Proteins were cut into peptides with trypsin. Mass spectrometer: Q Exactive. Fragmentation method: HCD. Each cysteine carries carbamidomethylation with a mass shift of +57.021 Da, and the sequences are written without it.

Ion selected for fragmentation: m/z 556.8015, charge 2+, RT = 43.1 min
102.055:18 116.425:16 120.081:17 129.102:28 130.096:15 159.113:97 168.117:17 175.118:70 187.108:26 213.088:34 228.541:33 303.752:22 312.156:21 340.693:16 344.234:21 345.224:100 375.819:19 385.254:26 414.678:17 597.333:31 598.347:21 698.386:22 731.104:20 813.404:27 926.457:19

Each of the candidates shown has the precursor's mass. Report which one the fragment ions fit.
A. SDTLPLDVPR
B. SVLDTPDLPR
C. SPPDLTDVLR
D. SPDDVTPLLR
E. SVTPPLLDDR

B, i.e. SVLDTPDLPR. The b and y ions that match come to 1 for A, 6 for B, 1 for C, 1 for D and 2 for E.

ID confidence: 99%
Annotation: 175.118 y1, 385.254 y3, 597.333 y5, 698.386 y6, 813.404 y7, 187.108 b2, 340.693 y6-H2O++, 159.113 a2, 213.088 internal PD